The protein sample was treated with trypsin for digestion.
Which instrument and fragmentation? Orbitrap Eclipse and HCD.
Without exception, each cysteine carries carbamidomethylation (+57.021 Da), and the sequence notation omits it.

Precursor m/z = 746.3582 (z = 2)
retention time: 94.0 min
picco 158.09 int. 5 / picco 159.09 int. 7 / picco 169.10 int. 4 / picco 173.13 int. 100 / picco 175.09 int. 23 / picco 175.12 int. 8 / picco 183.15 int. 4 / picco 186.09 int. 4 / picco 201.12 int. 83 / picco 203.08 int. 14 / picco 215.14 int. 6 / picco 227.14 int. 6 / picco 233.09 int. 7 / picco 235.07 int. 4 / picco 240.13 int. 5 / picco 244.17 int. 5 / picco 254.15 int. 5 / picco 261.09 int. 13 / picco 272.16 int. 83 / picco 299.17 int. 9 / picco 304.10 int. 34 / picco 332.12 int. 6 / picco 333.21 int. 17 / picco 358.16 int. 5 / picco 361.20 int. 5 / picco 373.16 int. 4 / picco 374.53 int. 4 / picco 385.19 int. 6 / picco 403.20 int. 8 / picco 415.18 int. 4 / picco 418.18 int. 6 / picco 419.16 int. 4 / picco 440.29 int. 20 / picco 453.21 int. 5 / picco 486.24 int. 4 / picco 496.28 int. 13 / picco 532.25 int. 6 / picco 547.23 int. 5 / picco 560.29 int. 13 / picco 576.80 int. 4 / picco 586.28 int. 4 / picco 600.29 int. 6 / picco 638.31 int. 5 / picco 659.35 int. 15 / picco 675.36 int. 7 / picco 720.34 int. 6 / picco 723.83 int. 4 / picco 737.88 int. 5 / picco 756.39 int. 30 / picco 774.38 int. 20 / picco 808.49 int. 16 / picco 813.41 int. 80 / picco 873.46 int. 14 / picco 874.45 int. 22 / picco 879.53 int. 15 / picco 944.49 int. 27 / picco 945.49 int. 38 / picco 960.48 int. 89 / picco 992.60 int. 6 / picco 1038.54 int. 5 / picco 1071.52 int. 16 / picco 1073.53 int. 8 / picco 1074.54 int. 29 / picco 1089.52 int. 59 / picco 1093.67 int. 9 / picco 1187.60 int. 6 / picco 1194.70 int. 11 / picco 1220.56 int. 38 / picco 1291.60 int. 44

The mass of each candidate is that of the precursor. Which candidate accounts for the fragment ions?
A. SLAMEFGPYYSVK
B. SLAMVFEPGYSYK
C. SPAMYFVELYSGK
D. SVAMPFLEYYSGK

A, which is SLAMEFGPYYSVK.

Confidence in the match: 99%
Peak annotations:
173.13: a2
175.09: int. AM-CO
201.12: b2
203.08: int. AM
233.09: int. ME-CO
244.17: a3
254.15: b3-H2O
261.09: int. ME
272.16: b3
332.12: int. AME
333.21: y3
385.19: b4-H2O
403.20: b4
496.28: y4
756.39: y6
813.41: y7
960.48: y8
1071.52: y9-H2O
1089.52: y9
1220.56: y10
1291.60: y11
Likely also present: MGDLEAVDVAQWR/2 at m/z 745.36, with y1 175.12, b3 304.10, y2 361.20, y4 560.29, y6 774.38, y7 873.46, y8 944.49, y9 1073.53